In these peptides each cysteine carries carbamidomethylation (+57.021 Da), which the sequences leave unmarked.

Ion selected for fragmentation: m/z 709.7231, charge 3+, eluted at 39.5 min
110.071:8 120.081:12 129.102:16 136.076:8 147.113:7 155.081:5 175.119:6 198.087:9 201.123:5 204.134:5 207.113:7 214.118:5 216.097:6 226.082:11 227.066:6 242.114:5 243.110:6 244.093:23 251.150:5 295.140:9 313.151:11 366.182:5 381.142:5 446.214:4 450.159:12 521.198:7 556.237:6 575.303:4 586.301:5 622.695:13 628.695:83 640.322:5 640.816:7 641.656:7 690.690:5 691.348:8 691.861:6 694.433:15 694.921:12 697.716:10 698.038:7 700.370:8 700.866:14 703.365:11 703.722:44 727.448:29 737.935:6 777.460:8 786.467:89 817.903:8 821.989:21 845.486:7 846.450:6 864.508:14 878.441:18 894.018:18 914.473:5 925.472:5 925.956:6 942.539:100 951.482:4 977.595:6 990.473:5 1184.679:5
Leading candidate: QDPGSAPSPLSLLHPGVAAKGK
Reliability: secure, 99%
Next best: none found
Mods: none
Calculated mass: 2126.1484 Da
Mass error: -0.4 ppm
Neutral mass: 2126.147 Da
Order taken from the database: Q1-D2, G4-S5, P9-L12, P15-K20
Fragment assignments: 942.539 -> y20++; 786.467 -> y16++; 628.695 -> y20+++; 703.722 -> parent-H2O+++; 727.448 -> y8+; 244.093 -> b2+; 821.989 -> y17++; 894.018 -> y19++; 129.102 -> y1-H2O+; 694.433 -> y14++; 700.866 -> b14++; 864.508 -> y9+; 226.082 -> b2-H2O+; 313.151 -> a3+; 777.460 -> y16-H2O++; 110.071 -> imm(H); 147.113 -> y1+; 227.066 -> b2-NH3+; 556.237 -> b6+; 737.935 -> y15++; 216.097 -> a2+; 691.861 -> b14-H2O++; 977.595 -> y10+; 242.114 -> PGS internal; 155.081 -> PG internal; 251.150 -> LH internal; 381.142 -> b4-NH3+; 201.123 -> LS internal; 204.134 -> y2+

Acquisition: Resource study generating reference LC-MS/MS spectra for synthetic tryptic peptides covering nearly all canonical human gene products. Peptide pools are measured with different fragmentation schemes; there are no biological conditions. Conditions of this sample: run type: standard. Peptide fragmentation: HCD. Source: synthetic peptides.